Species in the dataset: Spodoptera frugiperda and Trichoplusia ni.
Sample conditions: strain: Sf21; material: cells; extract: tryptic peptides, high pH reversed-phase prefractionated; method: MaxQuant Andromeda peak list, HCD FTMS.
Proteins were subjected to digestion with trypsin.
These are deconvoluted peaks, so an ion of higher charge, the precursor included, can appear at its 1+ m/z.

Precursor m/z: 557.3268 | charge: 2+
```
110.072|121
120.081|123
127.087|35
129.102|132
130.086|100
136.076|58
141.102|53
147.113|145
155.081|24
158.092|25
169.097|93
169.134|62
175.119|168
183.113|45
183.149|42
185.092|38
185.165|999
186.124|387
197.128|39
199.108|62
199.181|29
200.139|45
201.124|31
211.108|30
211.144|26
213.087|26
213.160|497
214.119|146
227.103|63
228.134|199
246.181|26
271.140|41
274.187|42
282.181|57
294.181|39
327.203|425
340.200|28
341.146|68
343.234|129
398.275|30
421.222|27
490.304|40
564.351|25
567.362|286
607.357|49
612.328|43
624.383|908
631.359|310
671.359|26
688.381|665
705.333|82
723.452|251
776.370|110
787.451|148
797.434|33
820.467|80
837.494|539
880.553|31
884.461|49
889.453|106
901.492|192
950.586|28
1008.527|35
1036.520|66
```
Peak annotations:
* 127.09 = int GP-CO
* 155.08 = int GP
* 158.09 = y1-NH3
* 175.12 = y1
* 183.15 = int PI-CO
* 185.17 = a2
* 186.12 = int NV-CO
* 200.14 = int LN-CO
* 211.14 = int PI
* 213.16 = b2
* 214.12 = int NV
* 228.13 = int LN
* 271.14 = int NVG
* 274.19 = y2
* 327.20 = b3
* 421.22 = y3
* 567.36 = y5-CH4SO
* 624.38 = y6-CH4SO
* 631.36 = y5
* 671.36 = y6-NH3
* 688.38 = y6
* 723.45 = y7-CH4SO
* 787.45 = y7
* 837.49 = y8-CH4SO
* 884.46 = y8-NH3
* 901.49 = y8
Likeliest peptide: VLNVGPIM[Oxidation]VR
Estimated confidence: secure
Modifications: oxidation on M8 | Molecular formula: C49H88N14O13S | Mass error: +1.3 ppm | Share of listed intensity explained: 73% | Cleavages seen: 7 of 9 | Observed mass: 1112.639 Da | Residues the ladder does not order: V1-L2, P6-I7